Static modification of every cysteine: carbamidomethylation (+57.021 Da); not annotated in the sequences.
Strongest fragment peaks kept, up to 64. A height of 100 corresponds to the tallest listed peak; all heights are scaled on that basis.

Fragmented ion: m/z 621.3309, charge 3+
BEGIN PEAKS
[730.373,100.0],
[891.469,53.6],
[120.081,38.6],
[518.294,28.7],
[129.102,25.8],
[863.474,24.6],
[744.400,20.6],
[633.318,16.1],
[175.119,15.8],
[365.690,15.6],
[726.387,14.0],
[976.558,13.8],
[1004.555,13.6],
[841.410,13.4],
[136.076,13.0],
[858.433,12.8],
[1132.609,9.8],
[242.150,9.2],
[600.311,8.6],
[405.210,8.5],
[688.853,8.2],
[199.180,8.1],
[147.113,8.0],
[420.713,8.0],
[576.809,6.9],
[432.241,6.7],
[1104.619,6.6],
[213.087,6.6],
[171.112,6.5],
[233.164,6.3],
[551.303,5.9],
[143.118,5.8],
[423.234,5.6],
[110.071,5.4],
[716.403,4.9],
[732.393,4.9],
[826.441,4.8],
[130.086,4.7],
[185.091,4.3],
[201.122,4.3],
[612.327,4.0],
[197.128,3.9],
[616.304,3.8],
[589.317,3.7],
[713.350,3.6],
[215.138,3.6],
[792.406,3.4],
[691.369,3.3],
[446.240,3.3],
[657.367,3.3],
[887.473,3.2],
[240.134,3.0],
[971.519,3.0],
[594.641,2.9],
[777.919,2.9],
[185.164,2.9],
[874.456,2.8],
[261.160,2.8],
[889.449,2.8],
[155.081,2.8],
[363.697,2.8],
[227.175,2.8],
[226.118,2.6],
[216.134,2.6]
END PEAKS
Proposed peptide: VLRGSSGSFLQPDITER (99%)
Mods: none
Molecular formula: C80H132N24O27
Precursor mass error: +0.8 ppm
Share of listed intensity explained: 73%
Backbone bonds with an ion: 9 of 16
Residues whose order the peaks leave open: V1-G7, T15-E16
Ions assigned: {"175.119": "y1", "405.210": "y3", "518.294": "y4", "633.318": "y5", "730.373": "y6", "365.690": "y6^2", "858.433": "y7", "971.519": "y8", "657.367": "b7", "744.400": "b8", "891.469": "b9", "446.240": "b9^2", "1004.555": "b10", "1132.609": "b11", "713.350": "y6-NH3", "841.410": "y7-NH3", "420.713": "y7-H2O^2", "726.387": "b8-H2O", "363.697": "b8-H2O^2", "185.164": "a2", "716.403": "a8", "863.474": "a9", "976.558": "a10", "1104.619": "a11", "185.091": "PD-CO internal", "197.128": "IT-H2O internal", "213.087": "PD internal", "215.138": "IT internal", "226.118": "QP internal", "233.164": "FL-CO internal", "242.150": "LQ internal", "261.160": "FL internal", "120.081": "F immonium"}

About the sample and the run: Recorded for this sample: run type: standard. Frag. method: HCD. These are synthetic peptides, not a digest.